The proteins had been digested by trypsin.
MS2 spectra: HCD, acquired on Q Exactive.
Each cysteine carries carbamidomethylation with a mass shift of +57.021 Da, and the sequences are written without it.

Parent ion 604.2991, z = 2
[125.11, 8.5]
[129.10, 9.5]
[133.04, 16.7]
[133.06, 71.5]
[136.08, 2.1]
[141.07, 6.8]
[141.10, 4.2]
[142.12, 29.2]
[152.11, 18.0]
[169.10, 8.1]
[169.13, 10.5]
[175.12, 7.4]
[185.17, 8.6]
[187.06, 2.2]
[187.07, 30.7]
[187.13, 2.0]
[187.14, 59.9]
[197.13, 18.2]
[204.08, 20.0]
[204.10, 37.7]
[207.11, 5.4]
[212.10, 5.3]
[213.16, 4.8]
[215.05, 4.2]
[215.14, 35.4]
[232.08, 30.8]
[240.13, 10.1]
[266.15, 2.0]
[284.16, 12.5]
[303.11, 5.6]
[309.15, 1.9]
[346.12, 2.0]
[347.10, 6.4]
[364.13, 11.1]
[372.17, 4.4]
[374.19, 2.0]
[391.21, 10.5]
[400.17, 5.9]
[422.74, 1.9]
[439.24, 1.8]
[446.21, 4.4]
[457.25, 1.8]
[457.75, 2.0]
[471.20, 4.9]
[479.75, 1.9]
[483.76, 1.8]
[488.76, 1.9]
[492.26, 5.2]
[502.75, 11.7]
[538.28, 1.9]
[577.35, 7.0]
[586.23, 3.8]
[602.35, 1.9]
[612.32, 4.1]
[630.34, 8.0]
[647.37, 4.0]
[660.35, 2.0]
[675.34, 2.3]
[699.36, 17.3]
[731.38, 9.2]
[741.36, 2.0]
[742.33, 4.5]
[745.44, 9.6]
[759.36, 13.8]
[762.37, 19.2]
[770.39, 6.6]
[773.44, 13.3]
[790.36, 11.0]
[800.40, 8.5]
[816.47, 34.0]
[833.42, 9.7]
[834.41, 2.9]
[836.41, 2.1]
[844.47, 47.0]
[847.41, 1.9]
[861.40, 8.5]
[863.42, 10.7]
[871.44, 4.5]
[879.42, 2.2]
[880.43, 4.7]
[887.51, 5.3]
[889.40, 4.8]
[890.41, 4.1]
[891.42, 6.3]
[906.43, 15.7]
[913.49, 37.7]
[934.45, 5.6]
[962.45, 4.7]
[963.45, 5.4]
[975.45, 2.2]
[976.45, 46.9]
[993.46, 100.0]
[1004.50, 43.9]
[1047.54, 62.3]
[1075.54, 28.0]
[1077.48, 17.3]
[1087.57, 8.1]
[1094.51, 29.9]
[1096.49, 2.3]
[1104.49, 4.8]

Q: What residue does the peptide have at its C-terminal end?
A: It is asparagine (N).

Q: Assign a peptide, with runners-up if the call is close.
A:
* LTSFRPAACAN 0.99

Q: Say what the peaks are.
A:
993.46: y9
133.06: y1
1047.54: a10
187.14: a2
844.47: b8
1004.50: b9
204.10: y2
215.14: b2
816.47: a8
232.08: internal-AC
187.07: y2-NH3
1094.51: y10
1075.54: b10
204.08: internal-AC-CO
197.13: b2-H2O
1077.48: y10-NH3
133.04: imm. C(cam)
906.43: y8
759.36: y7
773.44: b7
284.16: b3-H2O
502.75: b9++
364.13: y3
391.21: internal-SFR
240.13: internal-PAA
745.44: a7
169.10: internal-PA
347.10: y3-NH3
400.17: internal-PAAC
303.11: internal-AAC
492.26: internal-TSFR
471.20: internal-PAACA
889.40: y8-NH3
742.33: y7-NH3
141.10: internal-PA-CO
586.23: y6-NH3
975.45: y9-H2O
346.12: y3-H2O
422.74: b8++

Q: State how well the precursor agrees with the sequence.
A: The m/z calculates to 604.2980, so the error is +1.7 ppm.